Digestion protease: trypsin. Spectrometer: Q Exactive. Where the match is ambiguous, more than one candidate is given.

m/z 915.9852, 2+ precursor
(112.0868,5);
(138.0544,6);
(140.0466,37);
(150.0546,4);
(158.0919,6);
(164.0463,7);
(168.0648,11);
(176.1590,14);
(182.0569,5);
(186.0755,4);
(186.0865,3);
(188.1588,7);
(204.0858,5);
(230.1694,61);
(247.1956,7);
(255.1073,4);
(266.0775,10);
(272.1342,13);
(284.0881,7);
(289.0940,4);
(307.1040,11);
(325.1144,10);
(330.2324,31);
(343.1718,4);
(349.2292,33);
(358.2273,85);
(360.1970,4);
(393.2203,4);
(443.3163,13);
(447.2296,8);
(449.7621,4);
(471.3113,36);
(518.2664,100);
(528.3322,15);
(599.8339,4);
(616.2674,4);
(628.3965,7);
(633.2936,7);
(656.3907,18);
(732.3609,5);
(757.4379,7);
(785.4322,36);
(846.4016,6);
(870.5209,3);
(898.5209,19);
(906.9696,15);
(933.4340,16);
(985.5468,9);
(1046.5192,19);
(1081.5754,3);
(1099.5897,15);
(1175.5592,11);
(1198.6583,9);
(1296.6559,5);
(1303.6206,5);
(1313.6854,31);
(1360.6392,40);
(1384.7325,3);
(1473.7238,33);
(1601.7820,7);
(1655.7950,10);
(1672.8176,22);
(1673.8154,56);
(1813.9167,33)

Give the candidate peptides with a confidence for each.
[TMT6plex]-QIGQELSNVDASANR
Assignment confidence: 90%

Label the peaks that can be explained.
Imm-R-NH3 = 112.0868, y1-NH3 = 158.0919, internal GQ = 186.0865, cleaved tag = 230.1694, y2-NH3 = 272.1342, a1 = 330.2324, y3-NH3 = 343.1718, b1 = 358.2273, y3 = 360.1970, a2 = 443.3163, y4 = 447.2296, b2 = 471.3113, y5 = 518.2664, b3 = 528.3322, y6-NH3 = 616.2674, a4 = 628.3965, y6 = 633.2936, b4 = 656.3907, y7 = 732.3609, a5 = 757.4379, b5 = 785.4322, y8 = 846.4016, a6 = 870.5209, b6 = 898.5209, p-H2O++ = 906.9696, y9 = 933.4340, b7 = 985.5468, y10 = 1046.5192, b8-H2O = 1081.5754, b8 = 1099.5897, y11 = 1175.5592, b9 = 1198.6583, b10-NH3 = 1296.6559, y12 = 1303.6206, b10 = 1313.6854, y13 = 1360.6392, b11 = 1384.7325, y14 = 1473.7238

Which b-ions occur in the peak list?
b1, b2, b3, b4, b5, b6, b7, b8, b9, b10 and b11.

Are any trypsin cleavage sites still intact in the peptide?
It has none.

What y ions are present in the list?
y3, y4, y5, y6, y7, y8, y9, y10, y11, y12, y13 and y14.

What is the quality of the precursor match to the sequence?
The m/z should be 915.9790 in theory, so the error is +6.8 ppm.